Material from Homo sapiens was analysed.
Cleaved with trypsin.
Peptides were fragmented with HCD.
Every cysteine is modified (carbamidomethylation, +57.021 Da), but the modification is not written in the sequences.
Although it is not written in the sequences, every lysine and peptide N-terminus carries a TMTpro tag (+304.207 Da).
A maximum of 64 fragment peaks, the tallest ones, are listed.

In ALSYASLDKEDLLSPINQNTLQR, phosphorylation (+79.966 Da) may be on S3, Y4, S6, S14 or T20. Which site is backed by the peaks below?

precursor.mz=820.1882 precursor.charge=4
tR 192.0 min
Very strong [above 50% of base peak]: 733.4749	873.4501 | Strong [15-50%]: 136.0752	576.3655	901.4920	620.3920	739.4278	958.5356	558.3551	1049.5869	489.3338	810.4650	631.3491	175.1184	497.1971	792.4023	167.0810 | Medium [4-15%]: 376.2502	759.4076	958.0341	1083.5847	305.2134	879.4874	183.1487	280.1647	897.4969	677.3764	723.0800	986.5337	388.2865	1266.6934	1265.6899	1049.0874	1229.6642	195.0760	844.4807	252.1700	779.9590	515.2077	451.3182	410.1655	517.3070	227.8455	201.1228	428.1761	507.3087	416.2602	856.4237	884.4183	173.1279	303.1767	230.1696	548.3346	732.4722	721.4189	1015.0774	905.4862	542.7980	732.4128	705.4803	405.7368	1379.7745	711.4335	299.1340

For y5 at 631.3491, y6 at 759.4076 and y7 at 873.4501, S14 gives a match and placement on T20 gives none. b6 at 897.4969, b11²⁺ at 901.4920 and b12²⁺ at 958.0341 can be explained by S14 but not by S6. Fits S14, not Y4: b4 at 739.4278, b5 at 810.4650 and b11²⁺ at 901.4920. The modification is on S14: ALSYASLDKEDLLS(ph)PINQNTLQR.

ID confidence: firm
Matched peaks:
136.0752  immonium Y
173.1279  internal LS-CO
175.1184  y1
201.1228  internal LS
303.1767  y2
305.2134  cleaved tag
376.2502  b1
416.2602  y3
489.3338  b2
517.3070  y4
548.3346  internal DK
558.3551  b3-H2O
576.3655  b3
631.3491  y5
677.3764  internal DKE
711.4335  a4
721.4189  b4-H2O
739.4278  b4
759.4076  y6
792.4023  internal DKED
810.4650  b5
856.4237  y7-NH3
873.4501  y7
879.4874  b6-H2O
897.4969  b6
901.4920  b11²⁺
958.0341  b12²⁺
958.5356  b12²⁺ iso1
986.5337  y8
1049.0874  b14-H3PO4²⁺
1049.5869  b14-H3PO4²⁺ iso1
1083.5847  y9
1265.6899  y11-H3PO4
1266.6934  y11-H3PO4 iso1